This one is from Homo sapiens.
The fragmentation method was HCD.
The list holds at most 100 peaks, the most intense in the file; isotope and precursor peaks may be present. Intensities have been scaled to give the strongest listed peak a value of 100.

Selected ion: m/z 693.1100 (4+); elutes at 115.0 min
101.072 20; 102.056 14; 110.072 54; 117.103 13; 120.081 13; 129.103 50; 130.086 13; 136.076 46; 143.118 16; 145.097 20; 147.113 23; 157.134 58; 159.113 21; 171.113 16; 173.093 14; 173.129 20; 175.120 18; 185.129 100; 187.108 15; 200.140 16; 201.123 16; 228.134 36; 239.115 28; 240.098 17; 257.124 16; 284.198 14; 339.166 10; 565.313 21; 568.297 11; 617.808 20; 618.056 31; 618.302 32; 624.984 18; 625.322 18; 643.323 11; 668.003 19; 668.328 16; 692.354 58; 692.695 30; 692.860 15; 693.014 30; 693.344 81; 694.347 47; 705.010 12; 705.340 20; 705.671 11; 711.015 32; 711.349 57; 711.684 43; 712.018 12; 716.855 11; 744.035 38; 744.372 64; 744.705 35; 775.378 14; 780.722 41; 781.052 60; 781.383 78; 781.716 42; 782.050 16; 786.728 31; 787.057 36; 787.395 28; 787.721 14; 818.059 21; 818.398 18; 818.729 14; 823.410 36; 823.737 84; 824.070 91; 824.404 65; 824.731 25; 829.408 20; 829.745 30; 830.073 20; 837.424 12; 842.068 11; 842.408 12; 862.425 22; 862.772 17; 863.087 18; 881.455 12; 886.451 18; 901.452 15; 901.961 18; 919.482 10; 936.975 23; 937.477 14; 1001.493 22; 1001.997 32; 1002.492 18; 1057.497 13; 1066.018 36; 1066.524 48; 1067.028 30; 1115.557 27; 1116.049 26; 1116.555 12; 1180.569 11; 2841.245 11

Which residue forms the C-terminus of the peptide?
R, that is, arginine.

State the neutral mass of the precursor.
It is 2768.411 Da, since (m/z − 1.00728) × 4 gives that value.

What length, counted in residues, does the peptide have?
23 residues in total.

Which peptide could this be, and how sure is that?
  LAVQQVEEAQQLREHQ(deam)EALHQQR [90%]
  LAVQQVEEAQQ(deam)LREHQEALHQQR [5%]

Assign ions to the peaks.
101.072 immonium Q, 102.056 immonium E, 110.072 immonium H, 157.134 a2+, 175.120 y1+, 185.129 b2+, 284.198 b3+, 568.297 y4+, 624.984 y15+++, 625.322 y15+++ 13C, 668.003 y16+++, 711.015 y17+++, 711.349 y17+++ 13C, 711.684 y17+++ 13C2, 712.018 y17+++ 13C3, 716.855 y11++, 744.035 y18+++, 744.372 y18+++ 13C, 744.705 y18+++ 13C2, 786.728 y19+++, 787.057 y19+++ 13C, 787.395 y19+++ 13C2, 829.408 y20+++, 829.745 y20+++ 13C, 830.073 y20+++ 13C2, 837.424 y13++, 862.425 y21+++, 881.455 y7+, 901.452 y14++, 901.961 y14++ 13C, 936.975 y15++, 937.477 y15++ 13C, 1001.493 y16++, 1001.997 y16++ 13C, 1002.492 y16++ 13C2, 1057.497 y17-NH3++, 1066.018 y17++, 1066.524 y17++ 13C, 1067.028 y17++ 13C2, 1115.557 y18++, 1116.049 y18++ 13C, 1116.555 y18++ 13C2

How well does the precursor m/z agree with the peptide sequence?
m/z (calc) = 693.1061; error = +5.6 ppm.